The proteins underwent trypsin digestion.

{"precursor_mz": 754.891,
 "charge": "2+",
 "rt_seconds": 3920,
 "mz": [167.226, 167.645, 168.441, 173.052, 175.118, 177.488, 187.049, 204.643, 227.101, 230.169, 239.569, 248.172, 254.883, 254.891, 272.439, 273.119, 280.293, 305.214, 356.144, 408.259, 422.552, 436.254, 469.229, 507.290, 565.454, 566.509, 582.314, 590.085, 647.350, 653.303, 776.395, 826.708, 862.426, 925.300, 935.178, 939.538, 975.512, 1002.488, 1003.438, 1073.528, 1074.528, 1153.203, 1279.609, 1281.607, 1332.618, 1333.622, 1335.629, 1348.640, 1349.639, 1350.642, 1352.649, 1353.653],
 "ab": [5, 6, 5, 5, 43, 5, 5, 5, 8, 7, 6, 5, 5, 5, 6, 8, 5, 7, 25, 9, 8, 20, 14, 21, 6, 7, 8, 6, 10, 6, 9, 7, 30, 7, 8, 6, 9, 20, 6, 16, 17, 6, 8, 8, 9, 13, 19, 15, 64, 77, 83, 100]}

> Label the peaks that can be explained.
y1 +R = 175.118; y5 = 647.350; y6 +E = 776.395; y8 +PE = 1002.488; y9 +A = 1073.528; b1 +(tmtpro)-M = 436.254; b2 +A = 507.290; b5 +PEE = 862.426; b6 +I = 975.512; y2-NH3 = 273.119; a1 = 408.259; internal-PEE = 356.144; internal-PEEI = 469.229; internal-PEEII = 582.314; tag ion = 305.214; y9 13C = 1074.528

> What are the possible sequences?
  (tmtpro)-MAPEEIIMDR, 99%

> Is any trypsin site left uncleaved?
No missed sites.

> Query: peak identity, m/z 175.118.
At m/z 175.118 the ion is y1, which denotes the last residue (R), charge 1+.